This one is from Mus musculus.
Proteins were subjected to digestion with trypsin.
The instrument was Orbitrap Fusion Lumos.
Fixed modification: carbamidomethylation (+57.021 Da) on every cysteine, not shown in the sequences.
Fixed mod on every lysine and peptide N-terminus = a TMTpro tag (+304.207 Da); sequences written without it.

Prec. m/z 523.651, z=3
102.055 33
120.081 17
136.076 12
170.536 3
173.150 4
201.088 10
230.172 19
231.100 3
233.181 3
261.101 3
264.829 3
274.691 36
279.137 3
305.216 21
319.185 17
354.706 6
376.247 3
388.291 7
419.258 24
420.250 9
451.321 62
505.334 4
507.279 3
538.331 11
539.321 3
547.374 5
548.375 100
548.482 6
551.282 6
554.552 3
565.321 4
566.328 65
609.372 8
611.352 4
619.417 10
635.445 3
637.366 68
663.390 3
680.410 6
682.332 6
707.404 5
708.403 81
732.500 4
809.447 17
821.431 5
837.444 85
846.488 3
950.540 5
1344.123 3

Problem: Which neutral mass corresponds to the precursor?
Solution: It comes to 1567.931 Da, via (m/z − 1.00728) × 3.

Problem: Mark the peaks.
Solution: 451.321 y1 +K, 548.375 y2 +P, 274.691 y2++, 619.417 y3 +A, 732.500 y4 +L, 419.258 b1 +N, 566.328 b2 +F, 637.366 b3 +A, 708.403 b4 +A, 837.444 b5 +E, 538.331 a2, 609.372 a3, 680.410 a4, 809.447 a5, 201.088 int AE, 102.055 imm(E), 120.081 imm(F), 305.216 cleaved tag

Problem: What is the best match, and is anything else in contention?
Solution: NFAAELAPK
Confidence: 99%